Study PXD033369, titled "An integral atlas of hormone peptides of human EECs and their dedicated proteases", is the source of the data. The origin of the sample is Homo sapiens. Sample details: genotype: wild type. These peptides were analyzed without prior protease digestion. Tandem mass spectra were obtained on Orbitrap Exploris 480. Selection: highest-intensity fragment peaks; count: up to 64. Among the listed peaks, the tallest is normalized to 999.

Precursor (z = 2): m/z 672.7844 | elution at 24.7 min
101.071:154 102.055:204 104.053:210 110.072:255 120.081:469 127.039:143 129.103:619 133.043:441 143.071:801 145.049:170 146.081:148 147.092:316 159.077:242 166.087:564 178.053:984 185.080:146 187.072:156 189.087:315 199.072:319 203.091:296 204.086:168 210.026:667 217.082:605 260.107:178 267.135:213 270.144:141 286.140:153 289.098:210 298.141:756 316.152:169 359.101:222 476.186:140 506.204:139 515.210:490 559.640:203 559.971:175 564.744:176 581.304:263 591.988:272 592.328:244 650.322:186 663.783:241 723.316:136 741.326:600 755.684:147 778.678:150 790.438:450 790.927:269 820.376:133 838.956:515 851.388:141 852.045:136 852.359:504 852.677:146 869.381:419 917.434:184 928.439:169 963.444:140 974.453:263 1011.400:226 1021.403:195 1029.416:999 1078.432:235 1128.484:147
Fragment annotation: 166.087 (y1); 267.135 (y2); 741.326 (y6); 869.381 (y7); 1029.416 (y8); 515.210 (y8 2+); 1128.484 (y9); 564.744 (y9 2+); 217.082 (b2); 316.152 (b3); 476.186 (b4); 1021.403 (b8); 1078.432 (b9); 723.316 (y6-H2O); 852.359 (y7-NH3); 1011.400 (y8-H2O); 506.204 (y8-H2O 2+); 199.072 (b2-H2O); 298.141 (b3-H2O); 189.087 (a2); 663.783 (prec-H2O 2+); 159.077 (GT internal); 187.072 (EG internal); 260.107 (VC[+57.0215] internal); 289.098 (C[+57.0215]Q internal); 101.071 (Imm-Q); 102.055 (Imm-E); 120.081 (Imm-F); 133.043 (Imm-C(cam))
Call: DTVC[+57.0215]QC[+57.0215]KEGTF (almost certain)
PTMs: carbamidomethylation on C4 and carbamidomethylation on C6
Chemical formula: C54H85N15O21S2
Calculated monoisotopic mass: 1343.5486 Da
Intensity explained: 50%
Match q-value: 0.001
Protein: Tumor necrosis factor receptor superfamily member 10C (TNFRSF10C, O14798)
Location: 106-116
Taxon: Homo sapiens